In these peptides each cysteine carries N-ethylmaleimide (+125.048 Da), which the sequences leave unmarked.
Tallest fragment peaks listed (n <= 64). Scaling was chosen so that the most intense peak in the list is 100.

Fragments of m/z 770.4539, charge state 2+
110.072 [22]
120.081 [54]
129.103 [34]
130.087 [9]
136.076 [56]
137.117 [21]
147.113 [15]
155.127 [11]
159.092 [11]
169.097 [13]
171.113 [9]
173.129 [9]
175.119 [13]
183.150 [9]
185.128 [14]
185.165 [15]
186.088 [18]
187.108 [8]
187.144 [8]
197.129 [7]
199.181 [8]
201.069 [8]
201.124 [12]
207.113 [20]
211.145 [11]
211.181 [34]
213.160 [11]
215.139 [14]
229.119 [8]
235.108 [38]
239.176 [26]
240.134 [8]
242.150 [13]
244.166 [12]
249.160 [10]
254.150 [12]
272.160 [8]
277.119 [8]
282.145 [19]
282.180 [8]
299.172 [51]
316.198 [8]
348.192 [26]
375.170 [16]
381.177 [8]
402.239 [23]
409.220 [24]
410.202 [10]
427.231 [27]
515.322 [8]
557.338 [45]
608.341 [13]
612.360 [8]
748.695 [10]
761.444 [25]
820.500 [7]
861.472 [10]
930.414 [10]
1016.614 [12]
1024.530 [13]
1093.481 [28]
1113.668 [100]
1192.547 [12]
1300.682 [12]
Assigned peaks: 1113.668 is y10, 120.081 is F immonium, 299.172 is b3, 557.338 is y10^2, 129.103 is y1-H2O, 427.231 is b4, 761.444 is precursor-H2O^2, 409.220 is b4-H2O, 402.239 is y7-NH3^2, 282.145 is b3-NH3, 186.088 is b2, 147.113 is y1, 185.165 is int(VL-CO), 608.341 is y5, 242.150 is int(LQ), 1016.614 is y9, 213.160 is int(VL), 410.202 is b4-NH3, 130.087 is y1-NH3, 171.113 is int(GL), 612.360 is y11-H2O^2, 197.129 is int(PV), 820.500 is y7
Assignment: QGLQPPVLVFVQSK, confident
Modified residues: none
Molecular formula: C72H118N18O19
Share of listed intensity explained: 48%
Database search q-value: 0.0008
Order not fixed by the main ion series: Q1-G2, P6-V7, L8-V9, F10-S13

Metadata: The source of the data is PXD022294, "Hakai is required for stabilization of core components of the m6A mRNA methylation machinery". The sample was prepared from Drosophila melanogaster. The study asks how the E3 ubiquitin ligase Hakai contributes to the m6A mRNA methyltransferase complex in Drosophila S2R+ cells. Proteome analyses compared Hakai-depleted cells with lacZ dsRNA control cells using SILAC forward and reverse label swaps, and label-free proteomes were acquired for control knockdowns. Recorded for this sample: strain: S2R+; material: cells; silac mix: Hakai knockdown (heavy) vs lacZ control knockdown (light), forward. Peptides were generated by digestion with trypsin. Acquisition details: instrument Q Exactive Plus, fragmentation HCD.